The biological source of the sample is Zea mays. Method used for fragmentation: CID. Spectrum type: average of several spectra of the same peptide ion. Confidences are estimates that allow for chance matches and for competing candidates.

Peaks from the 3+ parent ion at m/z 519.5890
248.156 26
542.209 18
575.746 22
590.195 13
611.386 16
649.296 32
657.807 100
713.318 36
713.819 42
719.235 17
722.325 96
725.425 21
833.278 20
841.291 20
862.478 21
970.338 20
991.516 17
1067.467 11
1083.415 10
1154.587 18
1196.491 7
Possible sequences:
1) IEC(+57.02)YEHNHLITK (confident, 99%)
PTMs: carbamidomethylation on C3
Formula: C68H105N19O21S
Calculated monoisotopic mass: 1555.7453 Da
Share of listed intensity explained: 81%
Bond coverage: 10 of 11
Order taken from the database: T11-K12
Fragment matches:
y2	248.156
y5	611.386
y6	725.425
y7	862.478
y8	991.516
y9	1154.587
y10++	657.807
y11++	722.325
b8	1083.415
b8++	542.209
b9	1196.491
y10-NH3++	649.296
y11-H2O++	713.318
y11-NH3++	713.819
int. C(+57.02)YEH	590.195